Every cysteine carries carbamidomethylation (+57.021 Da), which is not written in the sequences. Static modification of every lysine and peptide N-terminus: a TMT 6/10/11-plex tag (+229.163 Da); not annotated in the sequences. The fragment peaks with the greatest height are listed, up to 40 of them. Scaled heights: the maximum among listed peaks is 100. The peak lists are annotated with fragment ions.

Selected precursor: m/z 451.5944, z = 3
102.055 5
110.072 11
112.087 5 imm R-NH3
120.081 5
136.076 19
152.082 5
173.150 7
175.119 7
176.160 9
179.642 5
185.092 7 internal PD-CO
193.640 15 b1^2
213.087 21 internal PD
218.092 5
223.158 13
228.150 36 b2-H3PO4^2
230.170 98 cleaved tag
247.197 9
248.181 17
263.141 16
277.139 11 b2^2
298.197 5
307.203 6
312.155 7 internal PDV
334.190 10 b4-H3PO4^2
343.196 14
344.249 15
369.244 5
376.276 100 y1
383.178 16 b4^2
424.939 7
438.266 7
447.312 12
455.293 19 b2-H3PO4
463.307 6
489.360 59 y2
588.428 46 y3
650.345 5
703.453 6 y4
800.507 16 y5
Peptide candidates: {"RS[Phospho]PDVLK": "confident, 99%"}
Calculated mass: 1351.7630 Da
Error: -1.2 ppm
Species: Homo sapiens
Precursor neutral mass: 1351.761 Da
Order not fixed by the main ion series: none

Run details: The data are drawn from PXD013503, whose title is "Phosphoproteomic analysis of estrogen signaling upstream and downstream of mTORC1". Sample origin: Homo sapiens. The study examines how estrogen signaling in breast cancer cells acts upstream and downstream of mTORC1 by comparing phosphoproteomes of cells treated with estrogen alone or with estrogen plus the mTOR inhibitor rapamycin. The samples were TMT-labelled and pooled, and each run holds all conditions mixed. Mass spectrometer used: Q Exactive.